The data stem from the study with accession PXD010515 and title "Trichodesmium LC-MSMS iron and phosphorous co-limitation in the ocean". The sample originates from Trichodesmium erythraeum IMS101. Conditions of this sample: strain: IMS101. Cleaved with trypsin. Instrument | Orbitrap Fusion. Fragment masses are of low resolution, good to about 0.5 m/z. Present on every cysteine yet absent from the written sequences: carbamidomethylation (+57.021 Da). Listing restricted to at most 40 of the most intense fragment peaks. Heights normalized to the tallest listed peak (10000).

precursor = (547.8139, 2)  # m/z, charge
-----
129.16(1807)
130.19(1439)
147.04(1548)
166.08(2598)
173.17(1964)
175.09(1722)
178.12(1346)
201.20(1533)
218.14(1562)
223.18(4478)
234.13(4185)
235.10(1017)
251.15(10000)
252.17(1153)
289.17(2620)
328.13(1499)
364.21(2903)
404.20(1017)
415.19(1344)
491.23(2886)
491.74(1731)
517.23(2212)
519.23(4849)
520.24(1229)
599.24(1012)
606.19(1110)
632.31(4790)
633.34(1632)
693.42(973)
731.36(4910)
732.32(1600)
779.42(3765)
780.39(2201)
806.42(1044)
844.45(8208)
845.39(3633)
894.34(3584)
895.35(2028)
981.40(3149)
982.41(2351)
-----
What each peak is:
  129.16 y_1-H2O+
  147.04 y_1+
  201.20 y_2-NH3+
  218.14 y_2+
  223.18 a_2+
  251.15 b_2+
  289.17 y_3+
  364.21 b_3+
  404.20 y_4+
  491.23 y_9++
  517.23 y_5+
  632.31 y_6+
  633.34 y_6+ M+1
  731.36 y_7+
  732.32 y_7+ M+1
  806.42 b_7+
  844.45 y_8+
  845.39 y_8+ M+1
  981.40 y_9+
  982.41 y_9+ M+1
Likeliest peptide: LHLVDLDAAK
ID confidence: confident
Runners-up: -
Molecular formula: C49H83N13O15 | Precursor error: +0.1 ppm | Bond coverage: 9 of 9 | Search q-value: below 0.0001 | Protein: 1-(5-phosphoribosyl)-5-[(5-phosphoribosylamino)methylideneamino] imidazole-4-carboxamide isomerase (hisA, Q10Y87) | Location: 47-56 | Taxon: Trichodesmium erythraeum | Neutral mass: 1093.613 Da | Residues the ladder does not order: none